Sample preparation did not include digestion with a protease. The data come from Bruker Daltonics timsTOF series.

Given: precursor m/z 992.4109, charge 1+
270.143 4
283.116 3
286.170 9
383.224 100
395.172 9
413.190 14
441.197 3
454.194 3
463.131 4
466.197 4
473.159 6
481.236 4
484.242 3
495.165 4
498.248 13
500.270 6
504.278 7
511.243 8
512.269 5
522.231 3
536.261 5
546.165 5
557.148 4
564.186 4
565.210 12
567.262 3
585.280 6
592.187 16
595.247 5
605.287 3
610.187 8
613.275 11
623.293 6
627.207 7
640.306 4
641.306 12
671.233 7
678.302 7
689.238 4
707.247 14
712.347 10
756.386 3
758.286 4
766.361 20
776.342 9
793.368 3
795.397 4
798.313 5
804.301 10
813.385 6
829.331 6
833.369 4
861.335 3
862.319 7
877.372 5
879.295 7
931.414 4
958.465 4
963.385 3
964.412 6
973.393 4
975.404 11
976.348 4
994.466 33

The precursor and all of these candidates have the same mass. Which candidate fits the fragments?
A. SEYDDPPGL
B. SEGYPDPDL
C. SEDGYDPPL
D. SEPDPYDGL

The peptide is SEYDDPPGL (A). Matched b and y ions by option: 10 for A, 2 for B, 2 for C and 3 for D.

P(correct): 99%
Ions assigned:
y(3)	286.170
y(4)	383.224
b(4)	495.165
y(5)	498.248
b(5)-H2O	592.187
y(6)-H2O	595.247
b(5)	610.187
y(6)	613.275
b(6)-H2O	689.238
b(6)	707.247
y(7)	776.342
b(7)	804.301
b(8)	861.335
precursor-NH3	975.404